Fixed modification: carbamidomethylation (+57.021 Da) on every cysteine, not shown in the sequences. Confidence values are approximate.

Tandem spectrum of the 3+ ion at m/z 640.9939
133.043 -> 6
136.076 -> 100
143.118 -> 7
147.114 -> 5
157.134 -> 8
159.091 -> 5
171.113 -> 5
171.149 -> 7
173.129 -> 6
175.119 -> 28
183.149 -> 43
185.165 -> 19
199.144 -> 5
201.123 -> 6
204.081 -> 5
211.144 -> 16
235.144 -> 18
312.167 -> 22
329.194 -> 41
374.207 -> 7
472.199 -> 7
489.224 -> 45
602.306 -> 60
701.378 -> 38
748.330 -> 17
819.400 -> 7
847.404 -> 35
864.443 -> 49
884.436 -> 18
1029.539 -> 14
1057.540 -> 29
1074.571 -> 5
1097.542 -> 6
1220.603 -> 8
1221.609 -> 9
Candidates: {"SM(ox)LDREVPIYVLCPGR": 0.98}
Modified residues: oxidation on M2; Elemental formula: C83H137N23O25S2; Calculated mass: 1919.9597 Da; Mass error: +0.1 ppm; Bonds covered: 8 of 15; Protein: Phenylalanine--tRNA ligase alpha subunit (pheS, A0A4Y4B6A5); Location: 196-211; Neutral mass: 1919.960 Da; Order taken from the database: S1-E6, P8-I9, P14-G15
Fragment annotation:
- y1 +R, 175.119
- y3 +PG, 329.194
- y4 +C, 489.224
- y5 +L, 602.306
- y6 +V, 701.378
- y7 +Y, 864.443
- y9 +PI, 1074.571
- b6, 748.330
- b7 +V, 847.404
- b9 +PI, 1057.540
- b10 +Y, 1220.603
- y3-NH3, 312.167
- y4-NH3, 472.199
- a7, 819.400
- a9, 1029.539
- int PI-CO, 183.149
- int PI, 211.144
- int PIY, 374.207
- imm. C(cam), 133.043
- imm. Y, 136.076
- b10 isotope, 1221.609

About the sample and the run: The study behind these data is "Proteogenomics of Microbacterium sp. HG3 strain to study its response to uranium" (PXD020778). The sample was taken from Microbacterium sp. Conditions of this sample: strain: HG3. The digestion used trypsin. The mass spectrometer used for acquisition was Q Exactive HF.